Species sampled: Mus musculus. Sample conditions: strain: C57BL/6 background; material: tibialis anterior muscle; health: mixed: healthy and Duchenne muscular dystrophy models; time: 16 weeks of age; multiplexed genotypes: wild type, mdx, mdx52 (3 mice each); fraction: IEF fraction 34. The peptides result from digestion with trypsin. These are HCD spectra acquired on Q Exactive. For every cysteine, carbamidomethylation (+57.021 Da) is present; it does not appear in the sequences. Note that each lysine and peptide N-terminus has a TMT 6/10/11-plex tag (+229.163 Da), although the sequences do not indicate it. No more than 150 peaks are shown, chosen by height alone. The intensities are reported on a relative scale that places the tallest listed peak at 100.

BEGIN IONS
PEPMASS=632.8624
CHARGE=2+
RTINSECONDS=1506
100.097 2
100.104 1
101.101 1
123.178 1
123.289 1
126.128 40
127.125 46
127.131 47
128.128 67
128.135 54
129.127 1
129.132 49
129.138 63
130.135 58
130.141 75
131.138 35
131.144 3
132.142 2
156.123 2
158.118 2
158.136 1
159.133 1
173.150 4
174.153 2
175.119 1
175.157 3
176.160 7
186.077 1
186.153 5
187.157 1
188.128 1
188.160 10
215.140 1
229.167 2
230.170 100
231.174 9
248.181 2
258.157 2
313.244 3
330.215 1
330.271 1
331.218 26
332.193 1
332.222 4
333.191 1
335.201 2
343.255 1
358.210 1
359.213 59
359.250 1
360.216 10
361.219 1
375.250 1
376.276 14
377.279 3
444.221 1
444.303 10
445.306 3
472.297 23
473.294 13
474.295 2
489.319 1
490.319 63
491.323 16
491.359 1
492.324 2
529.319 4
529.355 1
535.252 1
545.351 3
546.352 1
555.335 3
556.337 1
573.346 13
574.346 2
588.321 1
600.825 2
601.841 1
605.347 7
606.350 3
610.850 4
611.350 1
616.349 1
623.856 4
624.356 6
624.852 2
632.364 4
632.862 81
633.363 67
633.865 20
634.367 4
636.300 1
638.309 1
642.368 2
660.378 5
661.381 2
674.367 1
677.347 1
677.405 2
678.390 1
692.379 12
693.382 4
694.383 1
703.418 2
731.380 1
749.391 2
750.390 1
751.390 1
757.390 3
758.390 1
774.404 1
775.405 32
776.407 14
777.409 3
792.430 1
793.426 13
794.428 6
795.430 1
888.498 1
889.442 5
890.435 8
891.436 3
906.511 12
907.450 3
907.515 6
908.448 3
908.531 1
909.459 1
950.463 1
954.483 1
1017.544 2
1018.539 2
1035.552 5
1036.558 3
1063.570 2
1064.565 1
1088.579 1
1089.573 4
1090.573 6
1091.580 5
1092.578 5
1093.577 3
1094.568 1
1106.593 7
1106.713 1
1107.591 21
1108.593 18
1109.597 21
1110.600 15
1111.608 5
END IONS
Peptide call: ELTSDNK
Assignment confidence: confident
Alternatives: none found
Mass error: +2.1 ppm | Share of listed intensity explained: 83% | Bond coverage: 6 of 6 | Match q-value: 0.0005 | Observed mass: 1263.710 Da | Stretches of unproven order: none
Fragment matches: reporter ion = 126.128 | reporter ion = 127.125 | reporter ion = 127.131 | reporter ion = 128.128 | reporter ion = 128.135 | reporter ion = 129.127 | reporter ion = 129.132 | reporter ion = 129.138 | reporter ion = 130.135 | reporter ion = 130.141 | reporter ion = 131.138 | reporter ion = 131.144 | reporter ion M+1 = 132.142 | int LT = 215.140 | intact tag = 230.170 | intact tag M+1 = 231.174 | a1 = 331.218 | a1 M+1 = 332.222 | b1 = 359.213 | y1-NH3 = 359.250 | b1 M+1 = 360.216 | b1 M+2 = 361.219 | y1 = 376.276 | y1 M+1 = 377.279 | a2 = 444.303 | a2 M+1 = 445.306 | b2 = 472.297 | y2-NH3 = 473.294 | y2-NH3 M+1 = 474.295 | y2 = 490.319 | y2 M+1 = 491.323 | y2 M+2 = 492.324 | a3 = 545.351 | a3 M+1 = 546.352 | b3-H2O = 555.335 | b3-H2O M+1 = 556.337 | b3 = 573.346 | b3 M+1 = 574.346 | y3-NH3 = 588.321 | y3 = 605.347 | y3 M+1 = 606.350 | parent-H2O 2+ = 623.856 | parent 2+ = 632.862 | parent 2+ M+1 = 633.363 | parent 2+ M+2 = 633.865 | parent 2+ M+3 = 634.367 | b4-H2O = 642.368 | b4 = 660.378 | b4 M+1 = 661.381 | y4-H2O = 674.367 | y4 = 692.379 | y4 M+1 = 693.382 | y4 M+2 = 694.383 | b5-H2O = 757.390 | b5-H2O M+1 = 758.390 | b5 = 775.405 | b5 M+1 = 776.407 | b5 M+2 = 777.409 | y5 = 793.426 | y5 M+1 = 794.428 | y5 M+2 = 795.430 | y6-H2O = 888.498 | b6 = 889.442 | y6 = 906.511 | y6 M+1 = 907.515